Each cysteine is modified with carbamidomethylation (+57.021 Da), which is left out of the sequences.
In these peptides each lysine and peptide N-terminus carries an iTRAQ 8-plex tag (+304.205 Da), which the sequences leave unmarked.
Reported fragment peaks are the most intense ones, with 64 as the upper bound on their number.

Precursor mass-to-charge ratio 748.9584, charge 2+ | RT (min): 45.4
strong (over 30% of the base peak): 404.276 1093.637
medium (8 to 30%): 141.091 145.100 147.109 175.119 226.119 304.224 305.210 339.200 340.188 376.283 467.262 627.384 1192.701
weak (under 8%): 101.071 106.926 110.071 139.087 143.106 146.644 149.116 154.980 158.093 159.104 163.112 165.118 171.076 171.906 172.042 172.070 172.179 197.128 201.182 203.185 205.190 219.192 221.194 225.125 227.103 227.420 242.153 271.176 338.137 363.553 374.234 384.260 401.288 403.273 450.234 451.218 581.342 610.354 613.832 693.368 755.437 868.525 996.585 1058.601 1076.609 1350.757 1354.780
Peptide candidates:
#1 VPQLQPEILR: 99%
Mods: only the fixed ones | Cleavages seen: 7 of 9 | Residues the ladder does not order: P6-E7
Peaks accounted for: 175.119 y1 | 401.288 y3 | 627.384 y5 | 755.437 y6 | 868.525 y7 | 996.585 y8 | 1093.637 y9 | 404.276 b1 | 158.093 y1-NH3 | 271.176 y2-NH3 | 384.260 y3-NH3 | 610.354 y5-NH3 | 1076.609 y9-NH3 | 1192.701 b8-NH3 | 376.283 a1 | 226.119 int PQ | 227.103 int PE | 339.200 int PQL | 340.188 int PEI | 467.262 int PQLQ | 101.071 imm Q

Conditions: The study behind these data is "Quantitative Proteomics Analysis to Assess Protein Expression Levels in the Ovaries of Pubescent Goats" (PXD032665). The sample under study is from Capra hircus. Sample conditions: strain: Anhui white goat; material: ovary; itraq mix: prepubertal and pubertal ovaries. Digestion: trypsin. Instrument of acquisition: Q Exactive HF.